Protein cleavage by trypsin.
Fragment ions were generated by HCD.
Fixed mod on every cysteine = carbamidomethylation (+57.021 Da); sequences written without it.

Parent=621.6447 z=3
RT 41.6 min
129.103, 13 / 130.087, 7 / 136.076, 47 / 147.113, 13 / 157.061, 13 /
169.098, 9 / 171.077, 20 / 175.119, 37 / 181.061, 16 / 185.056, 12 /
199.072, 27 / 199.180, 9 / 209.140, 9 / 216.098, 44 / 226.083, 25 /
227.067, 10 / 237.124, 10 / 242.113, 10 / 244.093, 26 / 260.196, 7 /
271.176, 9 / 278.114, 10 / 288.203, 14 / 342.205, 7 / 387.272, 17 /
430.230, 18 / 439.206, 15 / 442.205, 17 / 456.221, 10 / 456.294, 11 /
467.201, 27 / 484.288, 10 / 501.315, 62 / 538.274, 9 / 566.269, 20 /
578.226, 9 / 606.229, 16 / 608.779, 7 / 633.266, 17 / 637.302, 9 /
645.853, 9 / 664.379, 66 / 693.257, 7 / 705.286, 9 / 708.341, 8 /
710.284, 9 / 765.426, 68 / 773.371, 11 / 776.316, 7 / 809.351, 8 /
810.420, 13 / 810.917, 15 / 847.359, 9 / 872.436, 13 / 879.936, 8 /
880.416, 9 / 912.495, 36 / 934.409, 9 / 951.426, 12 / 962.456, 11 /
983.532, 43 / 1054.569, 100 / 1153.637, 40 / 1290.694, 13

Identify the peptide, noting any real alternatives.
NESNQHVAAFTYNVLR
Match confidence: 99%
Close rivals: nothing close

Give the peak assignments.
- y9, 1054.569
- y6, 765.426
- y5, 664.379
- y4, 501.315
- imm. Y, 136.076
- a2, 216.098
- y8, 983.532
- y10, 1153.637
- y1, 175.119
- y7, 912.495
- internal-SNQH, 467.201
- b2, 244.093
- b2-H2O, 226.083
- y3, 387.272
- y14²⁺ 13C, 810.917
- y2, 288.203
- y11, 1290.694
- y14²⁺, 810.420
- b9, 951.426
- y4-NH3, 484.288
- b2-NH3, 227.067
- internal-YN, 278.114
- b6, 710.284
- y11²⁺, 645.853
- b9-NH3, 934.409
- y2-NH3, 271.176
- b7, 809.351
- b6-NH3, 693.257

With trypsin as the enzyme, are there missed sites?
The peptide contains none.

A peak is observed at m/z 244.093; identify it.
You are looking at b2 at m/z 244.093, which corresponds to the first 2 residues (NE), charge 1+.

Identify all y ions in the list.
y1, y2, y3, y4, y5, y6, y7, y8, y9, y10, y11 and y14.

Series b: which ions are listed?
b2, b6, b7 and b9.